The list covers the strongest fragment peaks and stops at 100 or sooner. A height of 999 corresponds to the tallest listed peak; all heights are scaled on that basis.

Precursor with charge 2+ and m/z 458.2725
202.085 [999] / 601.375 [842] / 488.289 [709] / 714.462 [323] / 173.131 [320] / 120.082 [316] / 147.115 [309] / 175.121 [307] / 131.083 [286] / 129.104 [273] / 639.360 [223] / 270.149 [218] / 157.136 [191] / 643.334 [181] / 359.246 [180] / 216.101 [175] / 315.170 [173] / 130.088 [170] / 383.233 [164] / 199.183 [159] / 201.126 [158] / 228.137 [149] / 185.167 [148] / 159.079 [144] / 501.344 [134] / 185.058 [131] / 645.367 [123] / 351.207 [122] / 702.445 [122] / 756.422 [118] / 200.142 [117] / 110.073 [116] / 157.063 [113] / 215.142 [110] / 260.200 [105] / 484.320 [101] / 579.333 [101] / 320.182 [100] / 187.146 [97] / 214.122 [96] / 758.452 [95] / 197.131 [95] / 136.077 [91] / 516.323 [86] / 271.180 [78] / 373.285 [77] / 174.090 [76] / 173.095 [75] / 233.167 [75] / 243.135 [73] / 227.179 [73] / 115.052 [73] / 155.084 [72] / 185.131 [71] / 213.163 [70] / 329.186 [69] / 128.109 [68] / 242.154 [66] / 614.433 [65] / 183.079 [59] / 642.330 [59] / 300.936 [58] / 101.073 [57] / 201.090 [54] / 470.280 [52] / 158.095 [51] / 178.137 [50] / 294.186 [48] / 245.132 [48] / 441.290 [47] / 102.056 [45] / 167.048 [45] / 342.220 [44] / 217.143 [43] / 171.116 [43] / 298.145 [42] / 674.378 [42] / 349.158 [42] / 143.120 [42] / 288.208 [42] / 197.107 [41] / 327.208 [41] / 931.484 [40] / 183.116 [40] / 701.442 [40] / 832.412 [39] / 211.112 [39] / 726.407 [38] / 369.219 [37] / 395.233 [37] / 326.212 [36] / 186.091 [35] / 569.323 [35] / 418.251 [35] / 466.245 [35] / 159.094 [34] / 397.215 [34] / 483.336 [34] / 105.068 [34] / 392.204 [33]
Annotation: 102.056 imm(E), 158.095 y1-NH3, 174.090 a2, 175.121 y1, 185.058 b2-NH3, 202.085 b2, 271.180 y2-NH3, 288.208 y2, 298.145 b3-NH3, 315.170 b3, 342.220 y3-NH3, 359.246 y3, 470.280 y4-H2O, 488.289 y4, 601.375 y5, 714.462 y6
Assignment: SNIIEAIR
Assignment confidence: high
Next best: none
Chemical formula: C39H70N12O13
Monoisotopic mass: 914.5185 Da
Precursor mass error: +13.0 ppm
Intensity explained: 34%
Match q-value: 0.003
Neutral mass: 914.530 Da
Probably mixed in: SALEEIVR (2+, m/z 458.76): 159.079 b2, 516.323 y4, 643.334 b6, 645.367 y5, 758.452 y6

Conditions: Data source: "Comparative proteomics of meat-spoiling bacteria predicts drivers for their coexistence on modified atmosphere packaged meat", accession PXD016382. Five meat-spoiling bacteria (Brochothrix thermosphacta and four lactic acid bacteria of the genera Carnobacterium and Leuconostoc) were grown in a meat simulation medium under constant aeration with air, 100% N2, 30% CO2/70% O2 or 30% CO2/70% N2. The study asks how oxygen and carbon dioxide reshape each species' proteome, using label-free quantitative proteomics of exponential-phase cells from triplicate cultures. Conditions of this sample: material: bacterial cells; medium: meat simulation medium; time: exponential growth phase. Protease: trypsin. Instrument used: Q Exactive HF-X. Fragmentation used: HCD.